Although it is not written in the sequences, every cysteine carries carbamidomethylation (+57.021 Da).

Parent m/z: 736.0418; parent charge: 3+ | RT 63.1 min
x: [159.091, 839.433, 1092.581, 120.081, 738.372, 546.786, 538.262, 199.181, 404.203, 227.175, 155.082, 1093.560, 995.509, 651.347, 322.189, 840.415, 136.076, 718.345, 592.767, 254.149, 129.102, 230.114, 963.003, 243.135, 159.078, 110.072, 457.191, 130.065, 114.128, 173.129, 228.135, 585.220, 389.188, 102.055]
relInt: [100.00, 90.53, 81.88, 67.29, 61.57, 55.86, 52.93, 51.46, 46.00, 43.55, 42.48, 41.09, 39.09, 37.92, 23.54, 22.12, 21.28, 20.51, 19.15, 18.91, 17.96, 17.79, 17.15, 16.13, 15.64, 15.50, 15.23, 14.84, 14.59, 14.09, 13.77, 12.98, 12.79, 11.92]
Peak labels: 322.189 [y2+ +FR], 538.262 [y4+ +SE], 651.347 [y5+ +I], 738.372 [y6+ +S], 839.433 [y7+ +T], 995.509 [y9+ +GV], 1092.581 [y10+ +P], 546.786 [y10++], 227.175 [b2+ +LL], 199.181 [a2+], 155.082 [internal PG], 254.149 [internal PGV], 457.191 [internal PTEE], 102.055 [immonium E], 120.081 [immonium F], 159.091 [immonium W]
First choice: LLGTPTEESWPGVTSISEFR
Match probability: 90%
PTMs: none | Monoisotopic mass: 2205.0954 Da | Precursor error: +3.7 ppm | From protein: Cyclin-dependent kinase 18 (Cdk18, Q04899) | Taxon: Mus musculus

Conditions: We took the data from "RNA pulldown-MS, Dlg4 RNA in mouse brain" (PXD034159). Sample origin: Mus musculus. The study aims to find brain RNA-binding proteins that prefer m6A-modified RNA. Biotinylated RNA baits from a known m6A site in the Dlg4 (PSD-95) mRNA 3'-UTR, carrying m6A or unmodified A, were used for pulldowns from mouse brain lysate. Enrichment was compared against the A-RNA and no-RNA pulldowns. Proteolysis: trypsin. For these measurements the instrument was Q Exactive HF.